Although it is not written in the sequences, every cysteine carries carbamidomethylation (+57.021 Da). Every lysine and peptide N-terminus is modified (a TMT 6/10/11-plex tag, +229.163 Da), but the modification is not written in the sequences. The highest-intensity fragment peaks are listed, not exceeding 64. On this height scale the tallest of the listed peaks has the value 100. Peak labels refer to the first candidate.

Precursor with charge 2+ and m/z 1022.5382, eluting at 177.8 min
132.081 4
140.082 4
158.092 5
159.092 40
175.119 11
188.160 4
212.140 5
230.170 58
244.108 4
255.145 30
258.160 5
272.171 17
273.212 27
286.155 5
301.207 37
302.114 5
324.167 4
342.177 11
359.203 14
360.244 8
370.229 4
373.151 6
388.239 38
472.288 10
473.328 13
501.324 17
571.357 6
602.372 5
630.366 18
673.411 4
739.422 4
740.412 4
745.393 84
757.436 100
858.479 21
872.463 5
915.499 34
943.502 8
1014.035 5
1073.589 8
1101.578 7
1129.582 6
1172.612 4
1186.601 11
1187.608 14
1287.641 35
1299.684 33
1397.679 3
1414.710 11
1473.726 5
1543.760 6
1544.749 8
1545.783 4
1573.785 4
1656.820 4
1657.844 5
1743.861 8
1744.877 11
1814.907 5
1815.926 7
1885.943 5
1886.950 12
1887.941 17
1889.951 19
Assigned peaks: 175.119 y(1), 272.171 y(2), 359.203 y(3), 472.288 y(4), 571.357 y(5), 757.436 y(6), 872.463 y(7), 943.502 y(8), 1129.582 y(9), 1186.601 y(10), 1299.684 y(11), 1414.710 y(12), 1543.760 y(13), 1743.861 y(15), 301.207 b(1), 388.239 b(2), 501.324 b(3), 630.366 b(4), 745.393 b(5), 858.479 b(6), 915.499 b(7), 1101.578 b(8), 1172.612 b(9), 1287.641 b(10), 1473.726 b(11), 158.092 y(1)-NH3, 255.145 y(2)-NH3, 342.177 y(3)-NH3, 739.422 y(6)-H2O, 740.412 y(6)-NH3, 1397.679 y(12)-NH3, 370.229 b(2)-H2O, 273.212 a(1), 360.244 a(2), 473.328 a(3), 602.372 a(4), 1073.589 a(8), 1014.035 p-NH3^2, 244.108 internal-GW, 258.160 internal-WV-CO, 286.155 internal-WV, 302.114 internal-DW, 373.151 internal-WAD, 159.092 imm(W), 230.170 intact tag, 1187.608 y(10)+i, 1744.877 y(15)+i
Sequence: ASLEDLGWADWVLSPR, 99%
Chemical formula: C91[13C]4H143N22[15N]O27; Mass error: -0.5 ppm; Share of listed intensity explained: 88%; Backbone bonds with an ion: 15 of 15; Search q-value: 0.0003; Source protein: Growth/differentiation factor 15 (GDF15, Q99988); Location: 218-233; Residues whose order the peaks leave open: none

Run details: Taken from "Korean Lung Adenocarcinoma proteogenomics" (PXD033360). The biological source of the sample is Homo sapiens. Sample details: material: lung tissue; clinical group: never-smoker lung adenocarcinoma without EGFR or ALK alteration; extract: tryptic peptides, high-pH reversed-phase fraction, global proteome; fraction: 6. Proteolytic enzyme: trypsin. Spectra were recorded on Q Exactive using HCD fragmentation.